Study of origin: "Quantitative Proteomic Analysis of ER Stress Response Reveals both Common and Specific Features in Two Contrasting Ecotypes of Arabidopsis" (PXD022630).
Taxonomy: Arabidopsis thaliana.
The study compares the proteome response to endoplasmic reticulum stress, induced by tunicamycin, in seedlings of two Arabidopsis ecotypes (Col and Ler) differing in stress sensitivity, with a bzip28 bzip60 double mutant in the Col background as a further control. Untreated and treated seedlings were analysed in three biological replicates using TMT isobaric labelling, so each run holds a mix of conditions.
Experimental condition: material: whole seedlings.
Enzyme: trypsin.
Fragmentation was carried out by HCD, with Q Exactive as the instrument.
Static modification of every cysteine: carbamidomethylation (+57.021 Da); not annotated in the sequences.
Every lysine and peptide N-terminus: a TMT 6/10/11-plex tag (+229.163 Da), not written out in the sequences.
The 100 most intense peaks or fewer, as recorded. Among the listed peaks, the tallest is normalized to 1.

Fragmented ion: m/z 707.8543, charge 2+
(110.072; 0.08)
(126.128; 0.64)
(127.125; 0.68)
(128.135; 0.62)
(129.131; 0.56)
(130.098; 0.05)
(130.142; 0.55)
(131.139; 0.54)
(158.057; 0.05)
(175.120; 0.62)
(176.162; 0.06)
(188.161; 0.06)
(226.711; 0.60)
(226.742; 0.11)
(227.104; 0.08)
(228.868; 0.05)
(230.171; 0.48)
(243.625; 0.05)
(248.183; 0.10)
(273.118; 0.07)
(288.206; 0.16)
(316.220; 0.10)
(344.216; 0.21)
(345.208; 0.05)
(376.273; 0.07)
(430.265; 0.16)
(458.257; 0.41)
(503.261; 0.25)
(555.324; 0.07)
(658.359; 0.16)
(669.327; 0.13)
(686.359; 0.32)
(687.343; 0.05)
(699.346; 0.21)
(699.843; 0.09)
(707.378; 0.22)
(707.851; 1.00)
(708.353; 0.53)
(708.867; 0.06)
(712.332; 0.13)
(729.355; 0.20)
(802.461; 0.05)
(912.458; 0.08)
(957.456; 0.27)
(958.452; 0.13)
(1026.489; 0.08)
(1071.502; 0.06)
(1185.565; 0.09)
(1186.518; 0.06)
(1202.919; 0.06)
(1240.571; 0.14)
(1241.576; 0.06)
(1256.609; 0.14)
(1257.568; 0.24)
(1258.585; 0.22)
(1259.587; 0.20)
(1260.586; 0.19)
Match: NNPMPEGGVDR
Confidence in the match: almost certain, 99%
Modifications: only the fixed ones
Chemical formula: C55[13C]4H96N17[15N]O20S
Precursor error: +4.7 ppm
Share of listed intensity explained: 77%
Observed mass: 1413.694 Da
Residues the ladder does not order: P5-E6, V9-D10
Explained peaks:
  126.128 reporter ion
  127.125 reporter ion
  128.135 reporter ion
  129.131 reporter ion
  130.142 reporter ion
  131.139 reporter ion
  175.120 y1
  227.104 internal PE
  230.171 tag ion
  243.625 y5-NH3^2+
  273.118 y2-NH3
  316.220 a1
  344.216 b1
  430.265 a2
  458.257 b2
  503.261 y5
  555.324 b3
  658.359 a4
  669.327 b4-NH3
  686.359 b4
  699.346 prec-NH3^2+
  699.843 prec-NH3^2+ isotope
  707.851 prec^2+
  708.353 prec^2+ isotope
  708.867 prec^2+ 2nd isotope
  712.332 y7-NH3
  729.355 y7
  912.458 b6
  957.456 y9
  958.452 y9 isotope
  1026.489 b8
  1071.502 y10
  1240.571 b10
  1241.576 b10 isotope